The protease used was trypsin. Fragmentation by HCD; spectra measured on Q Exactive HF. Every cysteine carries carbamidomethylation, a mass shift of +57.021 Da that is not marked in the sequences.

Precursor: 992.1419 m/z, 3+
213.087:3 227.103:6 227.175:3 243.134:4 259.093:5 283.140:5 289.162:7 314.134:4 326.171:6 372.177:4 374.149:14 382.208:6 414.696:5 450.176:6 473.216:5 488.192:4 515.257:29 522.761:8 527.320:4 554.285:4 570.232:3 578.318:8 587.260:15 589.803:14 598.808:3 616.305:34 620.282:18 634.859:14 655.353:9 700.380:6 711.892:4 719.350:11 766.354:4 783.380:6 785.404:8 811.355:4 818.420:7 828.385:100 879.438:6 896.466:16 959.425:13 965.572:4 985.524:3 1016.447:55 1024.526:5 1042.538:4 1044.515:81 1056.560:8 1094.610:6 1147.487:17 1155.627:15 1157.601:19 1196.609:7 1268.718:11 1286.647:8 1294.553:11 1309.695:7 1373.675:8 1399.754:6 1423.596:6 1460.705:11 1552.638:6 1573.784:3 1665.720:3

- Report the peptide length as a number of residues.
  The peptide is 27 residues long.

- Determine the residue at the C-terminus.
  Arginine [R].

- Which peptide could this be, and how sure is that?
  VNCVNPVIGATALLEEFMGMPDTPENR - very high, 99%

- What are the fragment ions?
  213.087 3 PD internal
227.103 6 PE internal
227.175 3 LL internal
243.134 4 LE internal
259.093 5 EE internal
283.140 5 unassigned
289.162 7 y_2
314.134 4 PDT internal
326.171 6 unassigned
372.177 4 LEE internal
374.149 14 b_3
382.208 6 unassigned
414.696 5 y_7(2+)
450.176 6 unassigned
473.216 5 b_4
488.192 4 NCVN internal
515.257 29 y_4
522.761 8 unassigned
527.320 4 unassigned
554.285 4 unassigned
570.232 3 b_5-NH3
578.318 8 unassigned
587.260 15 b_5
589.803 14 unassigned
598.808 3 unassigned
616.305 34 y_5
620.282 18 unassigned
634.859 14 unassigned
655.353 9 unassigned
700.380 6 unassigned
711.892 4 unassigned
719.350 11 unassigned
766.354 4 b_7-NH3
783.380 6 b_7
785.404 8 unassigned
811.355 4 y_7-NH3
818.420 7 unassigned
828.385 100 y_7
879.438 6 b_8-NH3
896.466 16 b_8
959.425 13 y_8
965.572 4 unassigned
985.524 3 unassigned
1016.447 55 y_9
1024.526 5 b_10
1042.538 4 unassigned
1044.515 81 unassigned
1056.560 8 unassigned
1094.610 6 unassigned
1147.487 17 y_10
1155.627 15 unassigned
1157.601 19 unassigned
1196.609 7 b_12
1268.718 11 unassigned
1286.647 8 unassigned
1294.553 11 y_11
1309.695 7 b_13
1373.675 8 unassigned
1399.754 6 unassigned
1423.596 6 y_12
1460.705 11 unassigned
1552.638 6 y_13
1573.784 3 unassigned
1665.720 3 y_14

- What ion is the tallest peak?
  Peak at m/z 828.385, assigned y_7: the last 7 residues (PDTPENR), charge 1+.